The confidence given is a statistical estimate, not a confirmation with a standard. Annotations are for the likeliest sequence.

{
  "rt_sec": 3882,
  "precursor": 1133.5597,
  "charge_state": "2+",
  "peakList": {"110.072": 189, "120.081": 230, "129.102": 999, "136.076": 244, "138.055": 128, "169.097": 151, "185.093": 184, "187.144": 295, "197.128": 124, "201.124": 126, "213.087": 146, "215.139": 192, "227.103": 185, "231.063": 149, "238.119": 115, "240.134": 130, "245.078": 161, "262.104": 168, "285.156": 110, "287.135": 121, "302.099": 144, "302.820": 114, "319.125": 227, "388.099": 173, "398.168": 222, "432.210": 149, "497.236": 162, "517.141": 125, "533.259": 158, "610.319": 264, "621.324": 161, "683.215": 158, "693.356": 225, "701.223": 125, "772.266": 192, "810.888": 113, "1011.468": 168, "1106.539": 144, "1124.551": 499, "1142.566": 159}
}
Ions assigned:
  319.125 y3
  432.210 y4
  533.259 y5
  1142.566 y11
  262.104 b3
  1011.468 b9
  1124.551 b10
  810.888 b15++
  245.078 y2-NH3
  302.099 y3-NH3
  1106.539 b10-H2O
  285.156 internal GQV
  398.168 internal PDGQ
  497.236 internal PDGQV
  610.319 internal PDGQVI
  136.076 imm(Y)
Candidate sequences:
  SSSLEKSYELPDGQVITIGNE (prob. 90%)
Chemical formula: C97H156N24O38
Precursor mass error: +1.6 ppm
Share of listed intensity explained: 40%
Bonds covered: 7 of 20
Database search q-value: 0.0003
Neutral mass: 2265.105 Da
Order taken from the database: L4-E9, P11-V15, G19-E21

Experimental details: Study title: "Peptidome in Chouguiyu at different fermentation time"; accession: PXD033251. Taxonomy: Siniperca chuatsi. Experimental condition: material: fermented fish (Chouguiyu); treatment: spontaneous fermentation; time: 8 days fermentation; extract: peptide extract (0.01 M HCl, ethanol deproteinised). The peptides were not produced by a protease digestion step. Fragmentation by HCD; spectra measured on Q Exactive HF.